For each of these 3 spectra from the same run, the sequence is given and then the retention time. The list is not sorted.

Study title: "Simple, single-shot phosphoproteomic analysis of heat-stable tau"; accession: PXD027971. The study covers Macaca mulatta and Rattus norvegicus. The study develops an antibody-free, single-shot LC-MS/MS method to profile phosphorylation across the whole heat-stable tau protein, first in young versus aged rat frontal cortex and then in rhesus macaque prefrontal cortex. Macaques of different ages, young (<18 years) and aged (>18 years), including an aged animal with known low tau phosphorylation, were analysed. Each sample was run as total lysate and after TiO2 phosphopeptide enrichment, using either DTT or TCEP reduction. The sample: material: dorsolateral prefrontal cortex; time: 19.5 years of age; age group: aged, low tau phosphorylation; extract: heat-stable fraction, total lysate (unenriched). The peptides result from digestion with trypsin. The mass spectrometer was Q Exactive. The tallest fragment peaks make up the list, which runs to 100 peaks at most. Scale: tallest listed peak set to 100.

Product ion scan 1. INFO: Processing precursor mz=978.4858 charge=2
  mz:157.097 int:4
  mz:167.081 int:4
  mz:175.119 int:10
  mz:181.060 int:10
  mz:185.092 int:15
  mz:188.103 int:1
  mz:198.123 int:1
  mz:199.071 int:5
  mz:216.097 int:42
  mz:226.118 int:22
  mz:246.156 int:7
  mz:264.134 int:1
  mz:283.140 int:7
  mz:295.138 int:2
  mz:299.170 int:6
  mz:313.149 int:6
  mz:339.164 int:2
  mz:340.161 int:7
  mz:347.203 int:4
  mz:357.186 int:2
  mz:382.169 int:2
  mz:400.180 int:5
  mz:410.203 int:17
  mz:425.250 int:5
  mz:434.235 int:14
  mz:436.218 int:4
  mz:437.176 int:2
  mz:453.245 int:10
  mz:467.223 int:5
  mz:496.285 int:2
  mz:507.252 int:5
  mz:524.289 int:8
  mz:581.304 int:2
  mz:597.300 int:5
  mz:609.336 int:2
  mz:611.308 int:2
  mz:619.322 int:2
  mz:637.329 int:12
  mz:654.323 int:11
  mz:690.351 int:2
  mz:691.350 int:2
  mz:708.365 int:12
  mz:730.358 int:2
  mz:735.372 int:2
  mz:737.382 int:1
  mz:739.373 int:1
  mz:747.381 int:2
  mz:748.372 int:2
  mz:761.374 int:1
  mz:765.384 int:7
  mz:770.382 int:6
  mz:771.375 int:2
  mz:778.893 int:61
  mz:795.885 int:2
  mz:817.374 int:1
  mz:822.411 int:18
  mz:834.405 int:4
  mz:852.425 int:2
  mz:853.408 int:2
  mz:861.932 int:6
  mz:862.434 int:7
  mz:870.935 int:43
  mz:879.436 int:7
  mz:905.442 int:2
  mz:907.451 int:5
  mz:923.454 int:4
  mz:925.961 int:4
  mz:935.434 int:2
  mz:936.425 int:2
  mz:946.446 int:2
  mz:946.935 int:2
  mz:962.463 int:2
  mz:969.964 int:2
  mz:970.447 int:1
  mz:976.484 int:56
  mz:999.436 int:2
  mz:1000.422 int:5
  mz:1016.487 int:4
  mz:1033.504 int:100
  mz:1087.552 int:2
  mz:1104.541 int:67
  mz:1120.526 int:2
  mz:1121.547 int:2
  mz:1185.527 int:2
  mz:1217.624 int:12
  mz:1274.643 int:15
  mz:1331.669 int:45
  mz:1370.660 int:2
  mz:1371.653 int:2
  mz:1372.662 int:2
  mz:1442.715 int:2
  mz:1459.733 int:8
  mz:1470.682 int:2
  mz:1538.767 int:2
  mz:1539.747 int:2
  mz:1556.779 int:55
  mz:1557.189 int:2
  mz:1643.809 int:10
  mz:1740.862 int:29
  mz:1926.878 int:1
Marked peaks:
m/z 175.119: y1 +R
m/z 246.156: y2 +A
m/z 347.203: y3 +T
m/z 434.235: y4 +S
m/z 597.300: y5 +Y
m/z 654.323: y6 +G
m/z 822.411: y8 +PA
m/z 879.436: y9 +G
m/z 976.484: y10 +P
m/z 1033.504: y11 +G
m/z 1104.541: y12 +A
m/z 1217.624: y13 +L
m/z 1274.643: y14 +G
m/z 1331.669: y15 +G
m/z 1459.733: y16 +Q
m/z 1556.779: y17 +P
m/z 778.893: y17++
m/z 1643.809: y18 +S
m/z 1740.862: y19 +P
m/z 870.935: y19++
m/z 216.097: b2 +SQ
m/z 313.149: b3 +P
m/z 400.180: b4 +S
m/z 852.425: b9
m/z 923.454: b10 +A
m/z 1016.487: y11-NH3
m/z 1538.767: y17-H2O
m/z 1539.747: y17-NH3
m/z 770.382: y17-NH3++
m/z 861.932: y19-H2O++
m/z 925.961: y20-H2O++
m/z 199.071: b2-NH3
m/z 295.138: b3-H2O
m/z 382.169: b4-H2O
m/z 834.405: b9-H2O
m/z 905.442: b10-H2O
m/z 962.463: b11-H2O
m/z 188.103: a2
m/z 969.964: precursor-NH3++
m/z 157.097: PS-CO internal
m/z 167.081: PS-H2O internal
m/z 185.092: PS internal
m/z 198.123: QP-CO internal
m/z 226.118: QP internal
m/z 283.140: PQG internal
m/z 299.170: GGLA internal
m/z 340.161: PQGG internal
m/z 410.203: QPSP internal
m/z 453.245: PQGGL internal
m/z 467.223: PSPQG internal
m/z 862.434: y19-H2O++ iso1
Shortlist:
1) SQPSPQGGLAGPGPAGYSTAR 99%
Elution time: 71.6 minutes

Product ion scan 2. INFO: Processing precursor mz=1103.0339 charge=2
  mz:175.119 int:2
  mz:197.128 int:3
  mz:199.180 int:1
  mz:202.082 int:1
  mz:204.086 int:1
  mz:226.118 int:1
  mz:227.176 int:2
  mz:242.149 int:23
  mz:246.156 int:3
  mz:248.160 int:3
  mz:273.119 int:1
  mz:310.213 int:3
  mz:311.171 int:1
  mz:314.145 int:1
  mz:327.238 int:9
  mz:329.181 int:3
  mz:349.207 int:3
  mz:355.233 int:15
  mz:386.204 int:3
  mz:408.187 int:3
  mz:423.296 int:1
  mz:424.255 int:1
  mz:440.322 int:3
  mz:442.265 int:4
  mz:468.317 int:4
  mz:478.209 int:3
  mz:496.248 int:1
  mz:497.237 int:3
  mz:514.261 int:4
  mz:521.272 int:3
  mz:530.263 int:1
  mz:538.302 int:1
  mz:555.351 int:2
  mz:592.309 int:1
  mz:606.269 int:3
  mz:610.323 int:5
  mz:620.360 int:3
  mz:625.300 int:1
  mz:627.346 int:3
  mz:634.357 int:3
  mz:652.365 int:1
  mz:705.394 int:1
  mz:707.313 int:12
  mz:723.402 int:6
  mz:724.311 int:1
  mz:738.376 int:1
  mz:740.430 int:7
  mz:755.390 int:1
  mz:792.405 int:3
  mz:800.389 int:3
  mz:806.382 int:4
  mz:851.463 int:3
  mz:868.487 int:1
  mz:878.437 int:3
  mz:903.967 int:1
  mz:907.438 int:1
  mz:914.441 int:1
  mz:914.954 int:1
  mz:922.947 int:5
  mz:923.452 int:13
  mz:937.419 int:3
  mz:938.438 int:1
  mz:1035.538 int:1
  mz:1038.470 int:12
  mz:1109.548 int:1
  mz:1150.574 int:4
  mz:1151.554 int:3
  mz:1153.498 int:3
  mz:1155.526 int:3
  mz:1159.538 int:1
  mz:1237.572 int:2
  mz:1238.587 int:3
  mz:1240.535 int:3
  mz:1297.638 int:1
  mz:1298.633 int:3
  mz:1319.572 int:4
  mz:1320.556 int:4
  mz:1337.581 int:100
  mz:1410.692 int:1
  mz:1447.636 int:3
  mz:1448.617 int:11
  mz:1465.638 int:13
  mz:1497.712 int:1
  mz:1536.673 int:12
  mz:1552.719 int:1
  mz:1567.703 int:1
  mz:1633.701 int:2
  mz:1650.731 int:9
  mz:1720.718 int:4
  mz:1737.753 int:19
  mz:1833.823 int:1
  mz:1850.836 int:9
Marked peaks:
m/z 175.119: y1 +R
m/z 246.156: y2 +A
m/z 478.209: y4 +CE
m/z 606.269: y5 +Q
m/z 707.313: y6 +T
m/z 806.382: y7 +V
m/z 937.419: y8 +M
m/z 1038.470: y9 +T
m/z 1153.498: y10 +D
m/z 1240.535: y11 +S
m/z 1337.581: y12 +P
m/z 1465.638: y13 +Q
m/z 1536.673: y14 +A
m/z 1650.731: y15 +N
m/z 1737.753: y16 +S
m/z 1850.836: y17 +L
m/z 242.149: b3 +GAL
m/z 355.233: b4 +I
m/z 468.317: b5 +L
m/z 555.351: b6 +S
m/z 740.430: b8 +NA
m/z 868.487: b9 +Q
m/z 1319.572: y12-H2O
m/z 1320.556: y12-NH3
m/z 1447.636: y13-H2O
m/z 1448.617: y13-NH3
m/z 1633.701: y15-NH3
m/z 1720.718: y16-NH3
m/z 1833.823: y17-NH3
m/z 652.365: b7-NH3
m/z 723.402: b8-NH3
m/z 851.463: b9-NH3
m/z 1035.538: b11-NH3
m/z 1150.574: b12-NH3
m/z 327.238: a4
m/z 440.322: a5
m/z 199.180: LI-CO internal
m/z 202.082: SN internal
m/z 226.118: QP internal
m/z 227.176: LI internal
m/z 273.119: SNA internal
m/z 311.171: VTQ-H2O internal
m/z 314.145: NAQ internal
m/z 329.181: VTQ internal
m/z 386.204: LSNA internal
Shortlist:
1) GALILSNAQPSDTMVTQCEAR 99%
Elution time: 114.3 minutes

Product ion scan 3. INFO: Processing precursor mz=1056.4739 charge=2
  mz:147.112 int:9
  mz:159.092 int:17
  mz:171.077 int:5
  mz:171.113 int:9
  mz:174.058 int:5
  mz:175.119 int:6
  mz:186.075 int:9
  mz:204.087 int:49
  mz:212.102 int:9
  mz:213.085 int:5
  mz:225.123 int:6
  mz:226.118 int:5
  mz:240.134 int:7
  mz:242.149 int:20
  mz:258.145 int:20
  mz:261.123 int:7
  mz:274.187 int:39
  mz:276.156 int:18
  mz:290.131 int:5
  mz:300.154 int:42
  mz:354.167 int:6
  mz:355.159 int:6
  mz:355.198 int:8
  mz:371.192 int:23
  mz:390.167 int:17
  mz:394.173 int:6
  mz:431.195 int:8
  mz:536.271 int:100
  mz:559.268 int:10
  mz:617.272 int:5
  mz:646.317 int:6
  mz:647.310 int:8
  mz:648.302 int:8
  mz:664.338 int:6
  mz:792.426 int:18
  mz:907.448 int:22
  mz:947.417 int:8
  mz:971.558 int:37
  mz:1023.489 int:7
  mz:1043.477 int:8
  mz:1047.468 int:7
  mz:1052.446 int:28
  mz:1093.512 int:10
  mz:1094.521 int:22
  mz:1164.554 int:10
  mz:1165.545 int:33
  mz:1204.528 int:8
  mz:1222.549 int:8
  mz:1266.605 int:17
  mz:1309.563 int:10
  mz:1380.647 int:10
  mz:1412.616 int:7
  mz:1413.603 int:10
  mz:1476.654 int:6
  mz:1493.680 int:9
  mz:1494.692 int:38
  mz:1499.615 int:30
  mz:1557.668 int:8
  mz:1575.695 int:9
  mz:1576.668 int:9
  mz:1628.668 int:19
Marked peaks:
m/z 175.119: y1 +R
m/z 274.187: y2 +V
m/z 1052.446: y10
m/z 1165.545: y11 +L
m/z 1222.549: y12 +G
m/z 1309.563: y13 +S
m/z 1499.615: y15 +SC
m/z 1628.668: y16 +E
m/z 242.149: b2 +LQ
m/z 371.192: b3 +E
m/z 947.417: b9
m/z 225.123: b2-NH3
m/z 354.167: b3-NH3
m/z 1043.477: b10-NH3
m/z 1047.468: precursor-H2O++
m/z 240.134: SGL-H2O internal
m/z 258.145: SGL internal
Shortlist:
1) LQELESCSGLGSTSDDTDVR 99%
Elution time: 91.1 minutes